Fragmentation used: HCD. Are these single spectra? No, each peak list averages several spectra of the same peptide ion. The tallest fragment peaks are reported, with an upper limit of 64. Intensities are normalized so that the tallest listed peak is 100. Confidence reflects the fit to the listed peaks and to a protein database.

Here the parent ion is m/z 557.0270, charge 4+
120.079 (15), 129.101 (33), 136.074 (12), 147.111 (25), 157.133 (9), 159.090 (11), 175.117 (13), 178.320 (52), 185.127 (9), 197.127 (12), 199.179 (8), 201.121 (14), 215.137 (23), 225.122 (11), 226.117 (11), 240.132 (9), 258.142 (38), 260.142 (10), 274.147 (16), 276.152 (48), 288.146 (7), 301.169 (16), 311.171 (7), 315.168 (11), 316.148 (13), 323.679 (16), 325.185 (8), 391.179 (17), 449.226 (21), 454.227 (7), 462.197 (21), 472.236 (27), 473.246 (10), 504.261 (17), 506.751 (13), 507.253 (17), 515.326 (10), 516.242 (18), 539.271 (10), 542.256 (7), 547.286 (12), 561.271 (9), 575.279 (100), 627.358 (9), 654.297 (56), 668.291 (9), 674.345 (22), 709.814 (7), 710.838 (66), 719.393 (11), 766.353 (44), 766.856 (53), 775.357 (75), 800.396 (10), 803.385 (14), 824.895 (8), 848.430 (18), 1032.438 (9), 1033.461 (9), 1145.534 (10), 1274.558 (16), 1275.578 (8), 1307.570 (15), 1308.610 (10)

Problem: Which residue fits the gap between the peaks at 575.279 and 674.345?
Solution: A residue mass of 99.068, that of valine (V), matches the observed gap of 99.066.

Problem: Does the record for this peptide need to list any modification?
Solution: None to report.

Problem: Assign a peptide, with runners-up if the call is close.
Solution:
#1 MKSDLVELCLAACESKLDEK, 0.99

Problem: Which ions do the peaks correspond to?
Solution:
- y1-H2O+, 129.101
- y1+, 147.111
- y2-H2O+, 258.142
- b2+, 260.142
- y2+, 276.152
- b5++, 288.146
- int. SDL, 316.148
- y3+, 391.179
- b4+, 462.197
- y4+, 504.261
- a5+, 547.286
- b5+, 575.279
- b6+, 674.345
- y6+, 719.393
- b7+, 803.385
- y7+, 848.430

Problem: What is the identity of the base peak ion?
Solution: At m/z 575.279: b5+, corresponding to the first 5 residues (MKSDL), charge 1+.